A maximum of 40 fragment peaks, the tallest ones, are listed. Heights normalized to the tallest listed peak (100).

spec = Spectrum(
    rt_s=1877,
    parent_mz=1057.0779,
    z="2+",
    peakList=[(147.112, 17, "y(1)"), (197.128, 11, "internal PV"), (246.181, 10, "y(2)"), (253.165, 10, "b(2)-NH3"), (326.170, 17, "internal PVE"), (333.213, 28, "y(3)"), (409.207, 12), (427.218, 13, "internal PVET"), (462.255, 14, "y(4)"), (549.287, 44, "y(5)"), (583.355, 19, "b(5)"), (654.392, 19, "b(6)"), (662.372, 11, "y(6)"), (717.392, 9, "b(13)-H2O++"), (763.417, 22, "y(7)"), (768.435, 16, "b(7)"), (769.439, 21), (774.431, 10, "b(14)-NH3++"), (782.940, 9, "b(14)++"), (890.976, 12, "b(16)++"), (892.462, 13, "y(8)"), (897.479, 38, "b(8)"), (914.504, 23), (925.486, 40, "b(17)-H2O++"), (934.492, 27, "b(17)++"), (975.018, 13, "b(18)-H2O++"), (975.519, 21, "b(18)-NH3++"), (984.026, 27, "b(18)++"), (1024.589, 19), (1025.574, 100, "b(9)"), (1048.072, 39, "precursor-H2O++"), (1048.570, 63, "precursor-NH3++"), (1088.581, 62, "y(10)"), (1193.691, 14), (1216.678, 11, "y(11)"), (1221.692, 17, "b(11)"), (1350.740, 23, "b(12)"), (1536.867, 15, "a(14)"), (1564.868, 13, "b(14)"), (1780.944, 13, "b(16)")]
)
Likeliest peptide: LREALANQ(+0.98)KPVETISESVK
Reliability: 98%
Other contenders: none
PTMs: deamidation on Q8; Molecular formula: C91H157N25O32; Monoisotopic mass: 2112.1426 Da; Precursor error: -0.7 ppm; Matched intensity: 90%; Bonds covered: 13 of 18; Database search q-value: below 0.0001; Order not shown by the fragments: L1-L5, P10-V11

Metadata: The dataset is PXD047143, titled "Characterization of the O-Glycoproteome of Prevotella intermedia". The sample comes from Prevotella intermedia ATCC 25611 = DSM 20706. Recorded for this sample: strain: ATCC 25611. Proteins were proteolysed with trypsin. Data acquired on Orbitrap Fusion Lumos.